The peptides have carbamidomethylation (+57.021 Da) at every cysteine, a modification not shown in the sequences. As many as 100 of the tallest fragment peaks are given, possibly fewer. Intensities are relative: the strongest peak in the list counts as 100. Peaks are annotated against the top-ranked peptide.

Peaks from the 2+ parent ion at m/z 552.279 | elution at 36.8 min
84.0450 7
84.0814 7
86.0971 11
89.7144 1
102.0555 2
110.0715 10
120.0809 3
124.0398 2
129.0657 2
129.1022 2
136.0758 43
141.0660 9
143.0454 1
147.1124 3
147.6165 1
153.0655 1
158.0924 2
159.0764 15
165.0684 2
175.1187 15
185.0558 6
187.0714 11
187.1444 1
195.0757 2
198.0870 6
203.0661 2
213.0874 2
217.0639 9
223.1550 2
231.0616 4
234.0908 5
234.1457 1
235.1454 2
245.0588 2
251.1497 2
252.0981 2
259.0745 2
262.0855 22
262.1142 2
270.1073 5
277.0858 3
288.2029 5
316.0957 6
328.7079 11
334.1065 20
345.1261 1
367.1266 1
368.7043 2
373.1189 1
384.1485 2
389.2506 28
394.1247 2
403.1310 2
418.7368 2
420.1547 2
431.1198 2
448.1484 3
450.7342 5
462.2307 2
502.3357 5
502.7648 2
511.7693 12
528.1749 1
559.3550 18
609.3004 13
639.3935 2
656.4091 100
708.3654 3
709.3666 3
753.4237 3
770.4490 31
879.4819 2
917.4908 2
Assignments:
Imm-E-H2O	84.05
Imm-L/I	86.10
Imm-E	102.06
y1-NH3	158.09
a2	159.08
y1	175.12
b2	187.07
int. M[+15.9949]N-CO	234.09
int. EM[+15.9949]-H2O	259.07
int. M[+15.9949]N	262.09
b3-CH4SO	270.11
int. EM[+15.9949]	277.09
y2	288.20
b3-H2O	316.10
y6^2	328.71
b3	334.11
b4-CH4SO	384.15
y3	389.25
a4	420.15
b4-NH3	431.12
b4	448.15
y8-NH3^2	450.73
y4	502.34
b5-NH3	528.17
y5	559.36
y6	656.41
y7-NH3	753.42
y7	770.45
y8	917.49
Proposed peptide: GEM[+15.9949]NPGITLR
Match probability: 0.99
Alternatives: n/a
Modified residues: oxidation on M3
Matched intensity: 65%
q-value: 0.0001
Taxon: Helicobacter pylori
Neutral mass: 1102.543 Da

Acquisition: The sample: organism: Helicobacter pylori. Enzyme: trypsin.